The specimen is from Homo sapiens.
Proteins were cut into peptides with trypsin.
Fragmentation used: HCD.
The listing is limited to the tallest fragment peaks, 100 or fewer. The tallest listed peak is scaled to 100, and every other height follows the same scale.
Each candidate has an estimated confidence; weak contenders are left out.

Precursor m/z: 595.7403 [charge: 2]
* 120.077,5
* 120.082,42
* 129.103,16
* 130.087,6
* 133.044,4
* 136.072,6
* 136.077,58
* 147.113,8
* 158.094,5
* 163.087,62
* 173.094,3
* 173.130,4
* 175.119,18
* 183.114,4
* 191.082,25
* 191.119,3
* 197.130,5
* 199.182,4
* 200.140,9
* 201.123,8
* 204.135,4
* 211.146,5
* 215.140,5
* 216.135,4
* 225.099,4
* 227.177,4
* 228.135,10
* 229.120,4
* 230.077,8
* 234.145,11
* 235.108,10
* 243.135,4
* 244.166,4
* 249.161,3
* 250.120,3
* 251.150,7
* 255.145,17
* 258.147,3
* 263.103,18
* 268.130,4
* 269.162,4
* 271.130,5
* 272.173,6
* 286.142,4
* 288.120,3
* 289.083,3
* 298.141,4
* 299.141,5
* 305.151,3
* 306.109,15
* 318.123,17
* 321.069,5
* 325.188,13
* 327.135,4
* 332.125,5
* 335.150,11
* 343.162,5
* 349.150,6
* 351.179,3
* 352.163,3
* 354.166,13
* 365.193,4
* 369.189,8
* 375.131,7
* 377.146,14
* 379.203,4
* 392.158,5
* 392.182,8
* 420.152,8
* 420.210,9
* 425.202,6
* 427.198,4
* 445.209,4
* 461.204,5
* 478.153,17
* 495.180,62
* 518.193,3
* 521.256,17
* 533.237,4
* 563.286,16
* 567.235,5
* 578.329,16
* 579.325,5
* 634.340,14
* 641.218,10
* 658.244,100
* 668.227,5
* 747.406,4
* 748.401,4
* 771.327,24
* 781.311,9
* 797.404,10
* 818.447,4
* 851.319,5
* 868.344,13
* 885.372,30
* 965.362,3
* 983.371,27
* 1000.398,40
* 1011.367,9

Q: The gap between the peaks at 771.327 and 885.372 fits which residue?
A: The interval measures 114.045 and matches asparagine (N), residue mass 114.043.

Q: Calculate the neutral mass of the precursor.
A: Mass (neutral) 1189.466 Da, computed as (m/z − 1.00728) × 2.

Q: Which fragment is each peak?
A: [(658.244, "y4"), (495.180, "y3"), (163.087, "a1"), (136.077, "imm Y"), (120.082, "imm F"), (1000.398, "y7"), (885.372, "y6"), (983.371, "y7-NH3"), (191.082, "b1"), (771.327, "y5"), (175.119, "y1"), (478.153, "y3-NH3"), (318.123, "y2-NH3"), (306.109, "b2"), (868.344, "y6-NH3"), (335.150, "y2"), (228.135, "internal-NL"), (641.218, "y4-NH3"), (200.140, "internal-NL-CO"), (230.077, "internal-DN"), (420.152, "b3"), (343.162, "internal-DNL"), (392.158, "a3"), (158.094, "y1-NH3"), (321.069, "internal-C(+57.02)C(+57.02)"), (133.044, "imm C(cam)"), (533.237, "b4")]

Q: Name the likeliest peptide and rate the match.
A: (+43.01)-FDNLYC(+57.02)C(+57.02)R (firm)

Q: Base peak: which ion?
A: The peak at m/z 658.244 belongs to y4, i.e. the last 4 residues (YCCR), charge 1+.

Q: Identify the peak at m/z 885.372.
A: The peak at m/z 885.372 is assigned to y6, which represents the last 6 residues (NLYCCR), charge 1+.